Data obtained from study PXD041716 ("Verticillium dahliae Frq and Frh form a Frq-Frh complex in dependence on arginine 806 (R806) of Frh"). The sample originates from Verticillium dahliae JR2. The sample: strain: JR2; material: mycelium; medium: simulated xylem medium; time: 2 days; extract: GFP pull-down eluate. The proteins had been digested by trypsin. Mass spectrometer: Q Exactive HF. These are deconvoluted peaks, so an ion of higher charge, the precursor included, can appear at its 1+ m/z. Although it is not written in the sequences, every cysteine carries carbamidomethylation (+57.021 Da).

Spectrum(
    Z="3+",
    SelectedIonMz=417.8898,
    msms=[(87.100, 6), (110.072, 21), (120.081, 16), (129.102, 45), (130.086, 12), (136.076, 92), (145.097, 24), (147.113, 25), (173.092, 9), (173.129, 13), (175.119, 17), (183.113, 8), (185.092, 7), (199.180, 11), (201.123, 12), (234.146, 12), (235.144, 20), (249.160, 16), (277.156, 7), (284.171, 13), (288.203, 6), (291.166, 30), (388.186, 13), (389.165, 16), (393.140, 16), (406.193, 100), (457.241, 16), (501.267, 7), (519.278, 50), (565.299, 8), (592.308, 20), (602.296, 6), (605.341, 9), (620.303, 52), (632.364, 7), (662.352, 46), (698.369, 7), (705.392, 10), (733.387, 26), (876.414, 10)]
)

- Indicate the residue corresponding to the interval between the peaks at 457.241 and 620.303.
  Spacing 163.062 -> tyrosine (Y), residue mass 163.063.

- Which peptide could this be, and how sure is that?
  KVDGGYLIN(+0.98)GSK, almost certain

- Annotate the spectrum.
  y1+ +K at 147.113, y2+ +S at 234.146, y3+ +G at 291.166, y4+ +N(+0.98) at 406.193, y5+ +I at 519.278, y6+ +L at 632.364, b5+ at 457.241, b6+ +Y at 620.303, b7+ +L at 733.387, y1-H2O+ at 129.102, y1-NH3+ at 130.086, y4-H2O+ at 388.186, y4-NH3+ at 389.165, y5-H2O+ at 501.267, b6-H2O+ at 602.296, a6+ at 592.308, a7+ at 705.392, internal YL-CO at 249.160, internal YL at 277.156, internal DGGY at 393.140, Y immonium at 136.076

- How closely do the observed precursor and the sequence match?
  Error -2.5 ppm vs. calculated m/z 417.8908.

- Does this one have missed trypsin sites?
  The number of missed sites is 1: after K1.